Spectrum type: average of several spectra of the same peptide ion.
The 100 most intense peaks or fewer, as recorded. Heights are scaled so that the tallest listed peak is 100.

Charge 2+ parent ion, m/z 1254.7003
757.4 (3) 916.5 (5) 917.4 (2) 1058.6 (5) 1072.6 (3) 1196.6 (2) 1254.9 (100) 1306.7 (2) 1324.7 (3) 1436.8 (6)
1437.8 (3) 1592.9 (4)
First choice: GLFIIDKEGVIQHSTINNLAIGR [low]
Matched peaks: y13 = 1436.8, y10 = 1058.6, b8 = 916.5, y15 = 1592.9, y13 isotope = 1437.8, b10 = 1072.6, y7 = 757.4, b8 isotope = 917.4, y12-NH3 = 1306.7

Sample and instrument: The biological material was derived from Zea mays. Fragmentation by HCD. Low-resolution MS/MS; allow 0.5 m/z on fragment masses.